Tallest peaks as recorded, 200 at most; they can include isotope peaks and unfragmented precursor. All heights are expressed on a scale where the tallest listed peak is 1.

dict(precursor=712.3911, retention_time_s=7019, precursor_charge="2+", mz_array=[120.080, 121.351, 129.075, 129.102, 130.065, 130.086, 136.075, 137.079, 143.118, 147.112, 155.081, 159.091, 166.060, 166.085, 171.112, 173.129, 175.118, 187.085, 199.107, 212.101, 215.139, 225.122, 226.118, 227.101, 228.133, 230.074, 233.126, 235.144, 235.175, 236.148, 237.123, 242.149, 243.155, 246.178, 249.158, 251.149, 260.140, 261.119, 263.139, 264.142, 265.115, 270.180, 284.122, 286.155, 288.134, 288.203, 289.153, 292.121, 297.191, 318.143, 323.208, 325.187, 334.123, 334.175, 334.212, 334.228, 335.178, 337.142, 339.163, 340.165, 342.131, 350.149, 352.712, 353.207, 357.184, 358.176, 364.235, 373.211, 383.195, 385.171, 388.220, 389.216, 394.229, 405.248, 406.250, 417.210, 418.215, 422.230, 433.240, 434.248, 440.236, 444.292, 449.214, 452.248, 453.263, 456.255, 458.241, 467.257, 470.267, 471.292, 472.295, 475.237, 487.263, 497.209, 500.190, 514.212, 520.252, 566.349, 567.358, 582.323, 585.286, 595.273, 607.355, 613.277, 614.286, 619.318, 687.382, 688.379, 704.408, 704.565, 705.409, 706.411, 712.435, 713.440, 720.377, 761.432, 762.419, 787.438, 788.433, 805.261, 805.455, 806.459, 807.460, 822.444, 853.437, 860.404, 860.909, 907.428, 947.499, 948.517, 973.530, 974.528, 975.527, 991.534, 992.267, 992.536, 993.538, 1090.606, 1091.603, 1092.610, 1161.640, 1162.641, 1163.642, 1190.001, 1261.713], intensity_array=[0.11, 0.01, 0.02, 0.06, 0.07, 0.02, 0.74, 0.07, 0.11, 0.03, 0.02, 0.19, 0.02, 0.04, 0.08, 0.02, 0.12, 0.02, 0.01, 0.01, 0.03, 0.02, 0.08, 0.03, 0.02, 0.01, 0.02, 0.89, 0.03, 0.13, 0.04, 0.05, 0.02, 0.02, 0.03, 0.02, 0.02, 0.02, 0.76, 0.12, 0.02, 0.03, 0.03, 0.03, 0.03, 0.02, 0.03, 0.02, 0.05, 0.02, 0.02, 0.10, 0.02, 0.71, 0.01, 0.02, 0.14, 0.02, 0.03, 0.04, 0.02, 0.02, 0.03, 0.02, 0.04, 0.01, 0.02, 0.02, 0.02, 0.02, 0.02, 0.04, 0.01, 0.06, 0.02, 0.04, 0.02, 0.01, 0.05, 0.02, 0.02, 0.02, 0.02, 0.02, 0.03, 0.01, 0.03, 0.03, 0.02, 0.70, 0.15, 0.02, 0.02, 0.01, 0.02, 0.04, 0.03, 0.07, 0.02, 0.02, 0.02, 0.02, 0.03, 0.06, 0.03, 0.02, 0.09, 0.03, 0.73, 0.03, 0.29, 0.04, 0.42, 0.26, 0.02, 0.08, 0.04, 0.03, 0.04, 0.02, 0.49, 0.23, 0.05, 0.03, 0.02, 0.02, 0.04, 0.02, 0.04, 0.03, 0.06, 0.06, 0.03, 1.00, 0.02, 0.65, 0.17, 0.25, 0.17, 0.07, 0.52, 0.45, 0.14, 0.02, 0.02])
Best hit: YVAVWTPYGVLR 99%
Chemical formula: C70H102N16O16; Monoisotopic mass: 1422.7660 Da; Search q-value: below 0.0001; Neutral mass: 1422.768 Da; Peptide ends: one end was not made by the enzyme; Residues the ladder does not order: Y1-V2, G9-V10
Ions assigned: 991.534 [y8], 235.144 [a2], 263.139 [b2], 136.075 [imm Y], 704.408 [y6], 334.175 [b3], 992.536 [y8 isotope], 1161.640 [y10], 805.455 [y7], 1162.641 [y10 isotope], 705.409 [y6 isotope], 1090.606 [y9], 806.459 [y7 isotope], 159.091 [imm W], 1091.603 [y9 isotope], 993.538 [y8 2nd isotope], 335.178 [b3 isotope], 1163.642 [y10 2nd isotope], 236.148 [a2 isotope], 175.118 [y1], 264.142 [b2 isotope], 143.118 [int(VA-CO)], 687.382 [y6-NH3], 171.112 [int(VA)], 1092.610 [y9 2nd isotope], 137.079 [imm Y isotope], 405.248 [a4], 973.530 [y8-H2O], 974.528 [y8-H2O isotope], 807.460 [y7 2nd isotope], 433.240 [b4], 417.210 [int(PYGV)], 788.433 [y7-NH3], 706.411 [y6 2nd isotope], 288.134 [int(WT)], 787.438 [y7-H2O], 286.155 [int(VW)], 352.712 [y6++], 270.180 [int(VAV)], 975.527 [y8-H2O 2nd isotope], 458.241 [int(AVWT)], 607.355 [y5], 318.143 [int(PYG)], 619.318 [b5], 720.377 [b6], 406.250 [a4 isotope], 288.203 [y2], 260.140 [int(WT-CO)], 487.263 [y8-H2O++], 444.292 [y4], 418.215 [int(PYGV) isotope], 199.107 [int(TP)], 394.229 [y7-H2O++]

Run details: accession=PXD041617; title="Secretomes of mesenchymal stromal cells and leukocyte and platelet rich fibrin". Species sampled: Homo sapiens. Recorded for this sample: material: L-PRF conditioned medium; extract: conditioned medium, 3 kDa ultrafiltration. Digestion enzyme: trypsin. MS instrument: LTQ Orbitrap Elite | fragmentation: HCD.